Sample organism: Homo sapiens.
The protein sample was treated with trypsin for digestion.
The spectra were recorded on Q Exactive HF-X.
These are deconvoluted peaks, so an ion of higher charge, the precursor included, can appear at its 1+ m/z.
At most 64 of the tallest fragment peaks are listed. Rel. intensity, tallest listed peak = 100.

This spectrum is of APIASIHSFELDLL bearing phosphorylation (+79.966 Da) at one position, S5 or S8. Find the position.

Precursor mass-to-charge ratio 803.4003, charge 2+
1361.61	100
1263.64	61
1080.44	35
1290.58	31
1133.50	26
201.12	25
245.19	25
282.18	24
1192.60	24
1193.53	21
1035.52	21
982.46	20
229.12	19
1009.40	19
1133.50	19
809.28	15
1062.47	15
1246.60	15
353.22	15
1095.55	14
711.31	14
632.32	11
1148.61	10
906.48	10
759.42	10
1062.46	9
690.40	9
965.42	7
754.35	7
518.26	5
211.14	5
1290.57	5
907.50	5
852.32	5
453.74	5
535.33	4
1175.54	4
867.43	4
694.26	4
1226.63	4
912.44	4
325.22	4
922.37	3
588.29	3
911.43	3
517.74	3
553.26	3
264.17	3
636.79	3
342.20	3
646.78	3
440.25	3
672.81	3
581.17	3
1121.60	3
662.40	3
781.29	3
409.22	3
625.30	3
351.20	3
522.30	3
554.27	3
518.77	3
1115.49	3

What is seen for b5 at 440.25 and b7 at 690.40 fits S8 and does not fit S5. Site: S8. Peptide: APIASIHS(ph)FELDLL.

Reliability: very strong, 98%
Fragment matches:
201.12: int SI
211.14: int PI
229.12: int LD
245.19: y2
264.17: b3-H2O
282.18: b3
325.22: a4
342.20: y3-H2O
353.22: b4
409.22: int ASIH
440.25: b5
453.74: b9-H3PO4++
535.33: b6-H2O
632.32: b12-H3PO4++
662.40: a7
690.40: b7
759.42: b8-H3PO4
906.48: b9-H3PO4
1035.52: b10-H3PO4
1115.49: b10-H2O
1133.50: b10
1148.61: b11-H3PO4
1226.63: y11-H3PO4
1246.60: b11
1263.64: b12-H3PO4
1361.61: b12